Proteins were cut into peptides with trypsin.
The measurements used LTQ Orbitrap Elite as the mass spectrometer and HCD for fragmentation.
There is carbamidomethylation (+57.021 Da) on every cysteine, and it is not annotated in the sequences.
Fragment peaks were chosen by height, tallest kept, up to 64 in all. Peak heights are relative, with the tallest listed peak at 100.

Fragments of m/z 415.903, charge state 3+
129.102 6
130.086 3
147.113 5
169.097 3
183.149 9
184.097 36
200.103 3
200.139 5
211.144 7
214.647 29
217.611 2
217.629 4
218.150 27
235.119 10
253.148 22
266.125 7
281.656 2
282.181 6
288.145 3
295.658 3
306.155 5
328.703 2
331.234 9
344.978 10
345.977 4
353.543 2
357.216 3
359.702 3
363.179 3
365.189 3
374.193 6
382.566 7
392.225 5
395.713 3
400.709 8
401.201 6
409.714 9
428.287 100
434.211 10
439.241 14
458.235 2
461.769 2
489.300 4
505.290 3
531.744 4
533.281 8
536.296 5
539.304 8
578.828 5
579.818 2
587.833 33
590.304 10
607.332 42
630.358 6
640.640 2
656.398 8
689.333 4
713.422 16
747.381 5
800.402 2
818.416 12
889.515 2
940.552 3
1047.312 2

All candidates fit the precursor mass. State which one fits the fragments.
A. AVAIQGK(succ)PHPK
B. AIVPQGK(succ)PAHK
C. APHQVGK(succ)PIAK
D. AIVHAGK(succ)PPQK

The answer is APHQVGK(succ)PIAK, option C. Totals of matched b and y ions: 2 for A, 2 for B, 22 for C and 2 for D.

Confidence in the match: 99%
Matched peaks:
- y1 +K, 147.11
- y2 +A, 218.15
- y3 +I, 331.23
- y4 +P, 428.29
- y4²⁺, 214.65
- y5 +K(succ), 656.40
- y5²⁺, 328.70
- y6 +G, 713.42
- y6²⁺, 357.22
- y8 +QV, 940.55
- y9²⁺ +H, 539.30
- y10²⁺ +P, 587.83
- y10³⁺, 392.23
- b2 +AP, 169.10
- b3 +H, 306.16
- b4 +Q, 434.21
- b4²⁺, 217.61
- b5 +V, 533.28
- b6 +G, 590.30
- b6²⁺, 295.66
- b7 +K(succ), 818.42
- b7²⁺, 409.71
- b8²⁺ +P, 458.24
- y1-H2O, 129.10
- y1-NH3, 130.09
- y2-H2O, 200.14
- b3-H2O, 288.15
- b7-H2O, 800.40
- b7-H2O²⁺, 400.71
- b7-NH3²⁺, 401.20
- a5, 505.29
- internal PI-CO, 183.15
- internal PI, 211.14
- internal PH, 235.12
- internal HQ, 266.13
- internal PIA, 282.18
- internal PHQ, 363.18
- internal PHQVGK(succ), 747.38